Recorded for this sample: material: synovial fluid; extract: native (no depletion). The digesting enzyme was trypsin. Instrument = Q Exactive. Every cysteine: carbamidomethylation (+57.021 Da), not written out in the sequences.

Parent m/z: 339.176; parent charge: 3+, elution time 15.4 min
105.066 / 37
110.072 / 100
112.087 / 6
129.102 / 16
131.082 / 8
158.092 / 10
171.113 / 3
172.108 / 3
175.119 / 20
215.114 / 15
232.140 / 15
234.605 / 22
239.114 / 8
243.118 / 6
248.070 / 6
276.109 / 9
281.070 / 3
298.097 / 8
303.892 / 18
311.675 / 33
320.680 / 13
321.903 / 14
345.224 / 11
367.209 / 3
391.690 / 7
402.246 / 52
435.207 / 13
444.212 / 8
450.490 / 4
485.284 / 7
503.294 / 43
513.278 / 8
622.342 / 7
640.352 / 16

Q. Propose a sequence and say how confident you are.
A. KSCHTGLGR - 99%

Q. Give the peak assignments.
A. 110.07 (imm H), 112.09 (imm R-NH3), 158.09 (y1-NH3), 171.11 (int GL), 175.12 (y1), 215.11 (y2-NH3), 232.14 (y2), 239.11 (int HT), 248.07 (int SC), 298.10 (int CH), 311.68 (y6-H2O(2+)), 320.68 (y6(2+)), 345.22 (y3), 391.69 (y7-H2O(2+)), 402.25 (y4), 435.21 (y8-H2O(2+)), 444.21 (y8(2+)), 485.28 (y5-H2O), 503.29 (y5), 622.34 (y6-H2O), 640.35 (y6)

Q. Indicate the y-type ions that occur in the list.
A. y1, y2, y3, y4, y5, y6 and y8.

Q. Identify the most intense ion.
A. Peak at m/z 110.072, assigned imm H: the immonium ion of histidine.